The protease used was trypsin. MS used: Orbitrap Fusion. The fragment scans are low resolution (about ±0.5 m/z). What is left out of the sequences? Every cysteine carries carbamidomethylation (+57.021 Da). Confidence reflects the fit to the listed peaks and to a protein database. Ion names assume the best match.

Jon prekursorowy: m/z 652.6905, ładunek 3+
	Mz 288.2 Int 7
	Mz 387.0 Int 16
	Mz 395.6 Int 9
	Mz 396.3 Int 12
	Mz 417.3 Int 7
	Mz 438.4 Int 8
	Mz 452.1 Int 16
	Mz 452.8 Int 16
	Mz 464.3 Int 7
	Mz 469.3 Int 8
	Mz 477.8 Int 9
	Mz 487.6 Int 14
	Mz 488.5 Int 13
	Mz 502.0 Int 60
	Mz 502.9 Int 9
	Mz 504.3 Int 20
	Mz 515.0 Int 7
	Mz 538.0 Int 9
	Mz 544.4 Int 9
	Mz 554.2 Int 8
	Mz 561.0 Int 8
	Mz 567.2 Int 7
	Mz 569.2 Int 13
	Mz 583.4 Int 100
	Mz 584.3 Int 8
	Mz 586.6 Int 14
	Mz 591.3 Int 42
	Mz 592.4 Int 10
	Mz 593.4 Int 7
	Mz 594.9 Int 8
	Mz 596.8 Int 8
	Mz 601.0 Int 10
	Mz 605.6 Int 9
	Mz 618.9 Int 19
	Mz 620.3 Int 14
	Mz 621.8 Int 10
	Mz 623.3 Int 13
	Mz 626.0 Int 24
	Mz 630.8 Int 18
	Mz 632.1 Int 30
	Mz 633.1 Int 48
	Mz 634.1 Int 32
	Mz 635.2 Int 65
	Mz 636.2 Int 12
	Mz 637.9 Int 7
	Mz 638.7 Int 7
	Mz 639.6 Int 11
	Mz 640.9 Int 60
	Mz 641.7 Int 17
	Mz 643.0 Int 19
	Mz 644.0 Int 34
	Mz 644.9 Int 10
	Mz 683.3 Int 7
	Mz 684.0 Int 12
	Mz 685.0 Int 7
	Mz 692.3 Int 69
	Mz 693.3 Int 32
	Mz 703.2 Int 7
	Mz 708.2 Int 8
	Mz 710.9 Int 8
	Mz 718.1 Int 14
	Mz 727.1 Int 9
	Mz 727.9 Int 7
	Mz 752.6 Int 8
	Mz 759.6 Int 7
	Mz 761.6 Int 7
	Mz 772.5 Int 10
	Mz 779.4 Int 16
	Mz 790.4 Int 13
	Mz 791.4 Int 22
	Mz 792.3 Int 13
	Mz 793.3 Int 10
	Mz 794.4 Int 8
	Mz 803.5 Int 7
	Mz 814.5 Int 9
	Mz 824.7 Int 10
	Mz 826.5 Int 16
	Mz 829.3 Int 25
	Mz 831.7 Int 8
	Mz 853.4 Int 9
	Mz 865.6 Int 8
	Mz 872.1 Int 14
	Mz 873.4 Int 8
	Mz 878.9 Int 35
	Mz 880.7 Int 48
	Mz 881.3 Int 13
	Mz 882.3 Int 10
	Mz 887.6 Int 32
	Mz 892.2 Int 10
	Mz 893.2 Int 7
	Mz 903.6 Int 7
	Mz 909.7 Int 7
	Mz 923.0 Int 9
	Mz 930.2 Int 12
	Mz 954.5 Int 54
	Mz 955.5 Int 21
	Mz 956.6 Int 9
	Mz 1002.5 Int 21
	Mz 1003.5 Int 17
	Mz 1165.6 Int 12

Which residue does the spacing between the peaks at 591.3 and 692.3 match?
The difference is 101.0, which corresponds to threonine (T), residue mass 101.0.

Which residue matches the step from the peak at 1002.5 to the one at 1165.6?
The gap equals 163.1 and corresponds to tyrosine (Y), which has a residue mass of 163.1.

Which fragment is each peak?
288.2 [y2], 395.6 [b7 2+], 417.3 [y3], 477.8 [y8 2+], 502.0 [b9 2+], 504.3 [y4], 583.4 [b10 2+], 591.3 [y5], 592.4 [y5 iso1], 633.1 [b11 2+], 692.3 [y6], 693.3 [y6 iso1], 727.1 [b13 2+], 759.6 [y13 2+], 761.6 [b14-H2O 2+], 790.4 [b7], 791.4 [y7], 792.3 [y7 iso1], 880.7 [y15 2+], 903.6 [b8], 930.2 [y16 2+], 954.5 [y8], 955.5 [y8 iso1], 1002.5 [b9], 1003.5 [b9 iso1], 1165.6 [b10]

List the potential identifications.
PVNQITHLVYVTSSEIR (99%)

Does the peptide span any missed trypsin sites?
It has none.

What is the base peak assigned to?
m/z 583.4 is assigned as b10 2+, that is, the first 10 residues (PVNQITHLVY), charge 2+.

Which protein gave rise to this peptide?
Chalcone synthase (KP509_37G035600, A0A8T2Q6T4), residues 143 to 159.

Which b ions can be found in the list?
b7, b8, b9, b10, b11 and b13.